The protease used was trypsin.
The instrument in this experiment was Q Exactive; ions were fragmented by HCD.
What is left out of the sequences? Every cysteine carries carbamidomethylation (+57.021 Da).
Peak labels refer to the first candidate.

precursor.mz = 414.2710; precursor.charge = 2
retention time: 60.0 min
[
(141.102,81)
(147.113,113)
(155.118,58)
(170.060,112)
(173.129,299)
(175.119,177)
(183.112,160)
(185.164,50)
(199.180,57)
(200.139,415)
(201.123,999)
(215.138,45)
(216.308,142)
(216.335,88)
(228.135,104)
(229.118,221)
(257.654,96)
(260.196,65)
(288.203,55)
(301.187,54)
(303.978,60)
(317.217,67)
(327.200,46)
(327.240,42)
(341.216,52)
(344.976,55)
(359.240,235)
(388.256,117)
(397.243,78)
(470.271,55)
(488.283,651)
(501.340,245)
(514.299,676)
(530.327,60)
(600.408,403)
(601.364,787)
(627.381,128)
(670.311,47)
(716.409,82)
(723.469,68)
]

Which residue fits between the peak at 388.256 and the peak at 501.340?
With a residue mass of 113.084, leucine or isoleucine (L/I) matches the gap of 113.084.

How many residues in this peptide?
The peptide has 8 residues.

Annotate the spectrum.
y1 at 147.113 | a2 at 200.139 | b2 at 228.135 | y2 at 260.196 | y3 at 317.217 | b3 at 327.200 | internal-VLAG at 341.216 | y4 at 388.256 | y5 at 501.340 | y6 at 600.408

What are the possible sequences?
NLVLAGIK
Confidence: near certain

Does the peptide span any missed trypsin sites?
The peptide contains none.

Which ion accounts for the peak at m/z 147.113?
m/z 147.113 is labelled y1, which refers to the last residue (K), charge 1+.

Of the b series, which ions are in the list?
b2 and b3.

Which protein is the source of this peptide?
Ubiquitin-like modifier-activating enzyme 6 (UBA6, A4FV03), residues 79 to 86.